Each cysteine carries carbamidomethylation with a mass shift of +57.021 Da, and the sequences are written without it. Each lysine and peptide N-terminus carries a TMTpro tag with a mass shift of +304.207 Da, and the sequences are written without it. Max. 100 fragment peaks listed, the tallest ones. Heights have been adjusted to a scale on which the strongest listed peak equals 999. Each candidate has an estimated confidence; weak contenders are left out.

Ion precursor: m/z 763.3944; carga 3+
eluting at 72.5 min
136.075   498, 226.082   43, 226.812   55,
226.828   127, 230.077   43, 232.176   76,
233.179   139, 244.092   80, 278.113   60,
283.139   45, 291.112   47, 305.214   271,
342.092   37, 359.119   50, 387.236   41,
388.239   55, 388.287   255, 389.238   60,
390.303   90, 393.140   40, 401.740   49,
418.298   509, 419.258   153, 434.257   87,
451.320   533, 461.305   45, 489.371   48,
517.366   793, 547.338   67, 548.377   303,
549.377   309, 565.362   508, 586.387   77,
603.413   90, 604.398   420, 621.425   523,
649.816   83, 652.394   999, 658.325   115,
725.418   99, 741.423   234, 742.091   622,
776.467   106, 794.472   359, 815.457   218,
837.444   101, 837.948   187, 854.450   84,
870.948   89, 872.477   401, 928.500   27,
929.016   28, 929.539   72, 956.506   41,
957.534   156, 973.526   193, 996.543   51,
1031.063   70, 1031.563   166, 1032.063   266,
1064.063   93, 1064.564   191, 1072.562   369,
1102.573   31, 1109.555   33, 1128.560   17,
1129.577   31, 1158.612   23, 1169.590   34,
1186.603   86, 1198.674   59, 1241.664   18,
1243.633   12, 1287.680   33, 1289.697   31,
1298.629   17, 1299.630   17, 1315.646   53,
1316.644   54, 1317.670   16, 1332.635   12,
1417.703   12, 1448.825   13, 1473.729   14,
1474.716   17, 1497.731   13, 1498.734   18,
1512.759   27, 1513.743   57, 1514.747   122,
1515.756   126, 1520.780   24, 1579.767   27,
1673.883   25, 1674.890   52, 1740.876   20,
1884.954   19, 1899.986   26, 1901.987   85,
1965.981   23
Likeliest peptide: LVSW(+3.99)YDNETGYSNK - very likely, 90%
Modifications: oxidation to kynurenine on W4 | Elemental formula: C90[13C]14H156N20[15N]4O33 | Theoretical neutral mass: 2287.1618 Da | Matched intensity: 54% | Bond coverage: 13 of 13 | Observed mass: 2287.161 Da
Identified fragments: [(652.394, "y3"), (517.366, "b2"), (451.320, "y1"), (418.298, "b1"), (565.362, "y2"), (136.075, "imm Y"), (604.398, "b3"), (872.477, "y5"), (1072.562, "b6"), (794.472, "b4"), (305.214, "cleaved tag"), (815.457, "y4"), (973.526, "y6"), (957.534, "b5"), (776.467, "b4-H2O"), (390.303, "a1"), (1186.603, "b7"), (244.092, "internal-NE"), (586.387, "b3-H2O"), (929.539, "a5"), (278.113, "internal-SW(+3.99)"), (1316.644, "b8 iso1"), (1315.646, "b8"), (359.119, "internal-DNE"), (489.371, "a2"), (230.077, "internal-DN"), (226.082, "internal-NE-H2O"), (956.506, "y6-NH3"), (393.140, "internal-YDN"), (1102.573, "y7"), (1158.612, "a7"), (1299.630, "b8-NH3 iso1"), (1298.629, "b8-NH3")]

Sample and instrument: Proteolytic enzyme: trypsin. MS used: Orbitrap Fusion Lumos.